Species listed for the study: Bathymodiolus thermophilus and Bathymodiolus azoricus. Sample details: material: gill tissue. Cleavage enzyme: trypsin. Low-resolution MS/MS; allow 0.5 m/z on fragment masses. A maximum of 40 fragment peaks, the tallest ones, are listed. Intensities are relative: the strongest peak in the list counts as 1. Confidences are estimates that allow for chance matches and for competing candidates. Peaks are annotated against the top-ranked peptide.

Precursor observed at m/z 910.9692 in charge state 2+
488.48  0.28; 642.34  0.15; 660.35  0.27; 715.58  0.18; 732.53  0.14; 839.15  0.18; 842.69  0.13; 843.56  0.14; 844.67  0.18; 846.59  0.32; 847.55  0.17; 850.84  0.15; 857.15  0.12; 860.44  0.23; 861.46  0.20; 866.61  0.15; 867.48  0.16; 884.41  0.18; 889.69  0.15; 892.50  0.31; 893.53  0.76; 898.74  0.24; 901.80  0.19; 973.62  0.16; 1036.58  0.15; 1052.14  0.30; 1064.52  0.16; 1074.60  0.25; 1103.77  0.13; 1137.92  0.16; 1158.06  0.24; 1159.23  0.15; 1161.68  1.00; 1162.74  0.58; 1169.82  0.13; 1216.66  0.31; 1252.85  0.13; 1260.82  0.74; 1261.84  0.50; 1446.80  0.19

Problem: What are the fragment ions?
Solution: 488.48 = y4, 642.34 = b7-18, 660.35 = b7, 732.53 = y6, 843.56 = y7-17, 844.67 = y16-18(2+), 860.44 = y7, 901.80 = precursor-18(2+), 973.62 = y8, 1074.60 = y9, 1161.68 = y10, 1162.74 = y10 isotope, 1260.82 = y11, 1261.84 = y11 isotope, 1446.80 = y13 or b14

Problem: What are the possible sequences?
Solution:
1. DDGSSVVSTLQMILIDK (prob. 0.99)

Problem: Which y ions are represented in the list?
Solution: y4, y6, y7, y8, y9, y10 and y11.

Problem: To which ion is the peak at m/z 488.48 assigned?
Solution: The signal at m/z 488.48 corresponds to y4, namely the last 4 residues (LIDK), charge 1+.